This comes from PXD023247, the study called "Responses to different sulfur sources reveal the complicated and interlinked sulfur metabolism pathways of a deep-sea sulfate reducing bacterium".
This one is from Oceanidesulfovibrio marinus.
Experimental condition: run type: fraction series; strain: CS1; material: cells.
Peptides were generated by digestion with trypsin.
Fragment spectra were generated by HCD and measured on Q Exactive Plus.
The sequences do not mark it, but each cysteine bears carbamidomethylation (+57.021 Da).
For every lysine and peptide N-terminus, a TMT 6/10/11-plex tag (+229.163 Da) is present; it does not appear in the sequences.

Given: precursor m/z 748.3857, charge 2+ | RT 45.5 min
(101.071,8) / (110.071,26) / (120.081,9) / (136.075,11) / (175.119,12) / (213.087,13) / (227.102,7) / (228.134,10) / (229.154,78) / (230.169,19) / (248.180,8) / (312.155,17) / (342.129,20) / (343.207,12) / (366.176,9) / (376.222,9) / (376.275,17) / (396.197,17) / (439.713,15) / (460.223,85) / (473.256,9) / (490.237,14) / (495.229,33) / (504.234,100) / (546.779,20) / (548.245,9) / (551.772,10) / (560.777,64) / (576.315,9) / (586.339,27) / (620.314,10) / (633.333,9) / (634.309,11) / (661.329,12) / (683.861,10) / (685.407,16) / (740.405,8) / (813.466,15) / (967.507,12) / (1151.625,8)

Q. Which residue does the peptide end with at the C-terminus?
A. L/I (leucine or isoleucine).

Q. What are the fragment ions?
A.
229.15	y2+
376.22	y3+
460.22	b2+
396.20	b5++
439.71	b6++
504.23	b7++
560.78	b8++
634.31	b9++
495.23	b7-H2O++
551.77	b8-H2O++
213.09	int DP
548.25	int PPHSE
661.33	int PPHSEL
110.07	imm(H)
120.08	imm(F)
230.17	whole tag

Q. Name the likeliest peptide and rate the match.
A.
1. DDPPHSELFPL - 98%

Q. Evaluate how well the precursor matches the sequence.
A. Error +0.7 ppm vs. calculated m/z 748.3852.

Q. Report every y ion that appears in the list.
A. y2 and y3.

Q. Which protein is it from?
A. M23 family metallopeptidase (DQK91_11900, A0A6P1ZF90), residues 101 to 111.

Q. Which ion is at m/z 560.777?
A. m/z 560.777 represents b8++, namely the first 8 residues (DDPPHSEL), charge 2+.